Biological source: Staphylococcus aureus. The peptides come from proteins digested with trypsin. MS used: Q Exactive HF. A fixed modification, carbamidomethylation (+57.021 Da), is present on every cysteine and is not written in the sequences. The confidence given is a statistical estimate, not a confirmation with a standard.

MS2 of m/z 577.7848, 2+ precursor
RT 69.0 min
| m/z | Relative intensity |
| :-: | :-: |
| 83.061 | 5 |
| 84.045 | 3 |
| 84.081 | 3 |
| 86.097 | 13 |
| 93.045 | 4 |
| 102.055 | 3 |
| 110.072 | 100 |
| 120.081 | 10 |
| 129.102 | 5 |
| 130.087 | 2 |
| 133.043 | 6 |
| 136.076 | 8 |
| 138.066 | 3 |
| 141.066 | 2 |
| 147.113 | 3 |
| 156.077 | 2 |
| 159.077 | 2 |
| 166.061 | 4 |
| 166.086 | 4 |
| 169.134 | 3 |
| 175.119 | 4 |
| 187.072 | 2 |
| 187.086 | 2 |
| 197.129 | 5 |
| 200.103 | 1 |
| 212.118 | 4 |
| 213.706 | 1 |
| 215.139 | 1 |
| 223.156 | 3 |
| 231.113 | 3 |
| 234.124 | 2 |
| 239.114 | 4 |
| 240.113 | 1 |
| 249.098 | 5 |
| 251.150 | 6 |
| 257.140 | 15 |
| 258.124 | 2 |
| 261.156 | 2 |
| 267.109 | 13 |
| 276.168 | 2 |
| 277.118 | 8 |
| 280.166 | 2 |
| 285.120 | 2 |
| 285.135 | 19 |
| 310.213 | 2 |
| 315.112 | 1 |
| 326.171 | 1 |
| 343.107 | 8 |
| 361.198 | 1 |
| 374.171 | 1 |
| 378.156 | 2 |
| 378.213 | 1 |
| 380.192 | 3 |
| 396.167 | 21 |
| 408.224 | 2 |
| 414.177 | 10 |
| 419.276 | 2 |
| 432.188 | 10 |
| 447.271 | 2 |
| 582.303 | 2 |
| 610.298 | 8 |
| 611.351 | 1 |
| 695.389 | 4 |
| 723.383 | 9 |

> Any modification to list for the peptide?
No, none to report.

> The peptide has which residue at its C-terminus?
Phenylalanine, i.e. F.

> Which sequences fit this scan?
1) HFEPVIHEF - 90%

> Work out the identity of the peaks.
110.072 immonium H
396.167 b3-H2O
285.135 b2
257.140 a2
86.097 immonium L/I
267.109 int. HE
414.177 b3
120.081 immonium F
432.188 y3
723.383 b6
277.118 y2-H2O
610.298 b5
251.150 int. IH
197.129 int. PV
249.098 int. HE-H2O
239.114 int. HE-CO
166.086 y1
695.389 a6
169.134 int. PV-CO
102.055 immonium E
84.045 immonium E-H2O
380.192 int. IHE
223.156 int. IH-CO
447.271 int. PVIH
582.303 a5
310.213 int. PVI
374.171 int. FEP
326.171 int. EPV

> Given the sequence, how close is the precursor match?
With a calculated m/z of 577.7851, the error comes to -0.5 ppm.